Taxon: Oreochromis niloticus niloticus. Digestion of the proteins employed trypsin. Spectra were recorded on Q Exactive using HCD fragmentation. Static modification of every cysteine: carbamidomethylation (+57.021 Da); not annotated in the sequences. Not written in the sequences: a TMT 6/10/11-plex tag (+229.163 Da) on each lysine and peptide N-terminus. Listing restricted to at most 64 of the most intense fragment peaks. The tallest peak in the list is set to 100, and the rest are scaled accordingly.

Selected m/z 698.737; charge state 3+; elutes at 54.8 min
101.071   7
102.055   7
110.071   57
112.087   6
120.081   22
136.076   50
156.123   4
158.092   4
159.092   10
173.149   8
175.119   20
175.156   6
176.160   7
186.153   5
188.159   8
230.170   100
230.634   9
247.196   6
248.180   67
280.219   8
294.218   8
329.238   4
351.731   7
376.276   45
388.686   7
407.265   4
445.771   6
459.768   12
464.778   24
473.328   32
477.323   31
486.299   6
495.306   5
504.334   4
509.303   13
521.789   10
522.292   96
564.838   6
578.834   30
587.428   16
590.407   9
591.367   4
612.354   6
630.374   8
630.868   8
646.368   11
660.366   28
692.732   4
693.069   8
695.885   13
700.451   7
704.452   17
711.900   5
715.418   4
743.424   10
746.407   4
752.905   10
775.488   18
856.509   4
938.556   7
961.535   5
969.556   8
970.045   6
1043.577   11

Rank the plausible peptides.
KPEDDLYANLTK - 0.99

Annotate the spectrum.
tag ion = 230.17; b5++ = 522.29; immonium Y = 136.08; y1+ = 376.28; y2+ = 477.32; b6++ = 578.83; b7++ = 660.37; b4++ = 464.78; y5+ = 775.49; y4+ = 704.45; b1+ = 587.43; b8++ = 695.89; b5+ = 1043.58; b9++ = 752.91; y3+ = 590.41; precursor-NH3+++ = 693.07; b1++ = 294.22; y6+ = 938.56; immonium E = 102.06; precursor-H2O+++ = 692.73; b3++ = 407.27

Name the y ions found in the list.
y1, y2, y3, y4, y5 and y6.

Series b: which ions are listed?
b1, b3, b4, b5, b6, b7, b8 and b9.

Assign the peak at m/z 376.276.
The ion y1+ gives the peak at m/z 376.276; it corresponds to the last residue (K), charge 1+.